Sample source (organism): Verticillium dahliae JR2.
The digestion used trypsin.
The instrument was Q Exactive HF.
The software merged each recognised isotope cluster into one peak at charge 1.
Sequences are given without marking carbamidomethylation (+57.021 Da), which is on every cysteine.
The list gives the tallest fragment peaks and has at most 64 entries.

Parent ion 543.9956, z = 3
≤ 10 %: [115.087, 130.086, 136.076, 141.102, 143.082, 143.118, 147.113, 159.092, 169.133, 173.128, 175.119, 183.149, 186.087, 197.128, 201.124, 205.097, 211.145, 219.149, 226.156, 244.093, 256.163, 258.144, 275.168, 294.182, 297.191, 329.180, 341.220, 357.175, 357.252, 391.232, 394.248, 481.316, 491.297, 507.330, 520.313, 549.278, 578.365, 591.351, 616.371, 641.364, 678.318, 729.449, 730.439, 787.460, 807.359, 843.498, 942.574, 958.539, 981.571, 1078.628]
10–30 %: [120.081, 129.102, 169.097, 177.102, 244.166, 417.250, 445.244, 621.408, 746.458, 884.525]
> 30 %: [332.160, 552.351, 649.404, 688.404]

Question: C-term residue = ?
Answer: K, that is, lysine.

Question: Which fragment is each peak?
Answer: 147.113 [y1 +K] | 244.166 [y2 +P] | 357.252 [y3 +L] | 520.313 [y4 +Y] | 591.351 [y5 +A] | 688.404 [y6 +P] | 884.525 [y8 +PV] | 981.571 [y9 +P] | 491.297 [y9++] | 1078.628 [y10 +P] | 143.082 [b2 +AA] | 256.163 [b3 +L] | 481.316 [b5 +KP] | 552.351 [b6 +A] | 649.404 [b7 +P] | 746.458 [b8 +P] | 942.574 [b10 +PV] | 129.102 [y1-H2O] | 130.086 [y1-NH3] | 226.156 [y2-H2O] | 115.087 [a2] | 621.408 [a7] | 141.102 [int(PA-CO)] | 169.097 [int(PA)] | 169.133 [int(PV-CO)] | 183.149 [int(LP-CO)] | 197.128 [int(PV)] | 211.145 [int(LP)] | 294.182 [int(PPV)] | 297.191 [int(KPA)] | 332.160 [int(PAY)] | 391.232 [int(PPPV)] | 394.248 [int(KPAP)] | 445.244 [int(PAYL)] | 641.364 [int(PVPAYL)] | 136.076 [imm(Y)]

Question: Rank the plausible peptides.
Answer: AALKPAPPPVPAYLPK [99%]